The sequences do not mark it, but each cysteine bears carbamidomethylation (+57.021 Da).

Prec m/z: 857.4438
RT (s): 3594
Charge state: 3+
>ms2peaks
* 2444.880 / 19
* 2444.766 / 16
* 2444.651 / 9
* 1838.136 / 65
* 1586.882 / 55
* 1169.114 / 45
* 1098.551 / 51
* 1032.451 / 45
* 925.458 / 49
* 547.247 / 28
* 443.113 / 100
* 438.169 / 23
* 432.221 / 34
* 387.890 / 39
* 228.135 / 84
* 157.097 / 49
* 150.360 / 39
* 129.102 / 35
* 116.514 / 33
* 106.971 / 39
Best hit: GVAVAAIDKVLSNTQADDAAIDEQR
Reliability: 0.60
Other candidates: other (0.40)
Ion assignments:
y3: 432.221
y4: 547.247
y9: 1032.451
b2: 157.097
b3: 228.135
a2: 129.102

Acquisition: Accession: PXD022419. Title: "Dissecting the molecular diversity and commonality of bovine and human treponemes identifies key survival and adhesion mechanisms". Sample details: material: cell pellet. Proteolysis was carried out with trypsin. Recorded on Q Exactive.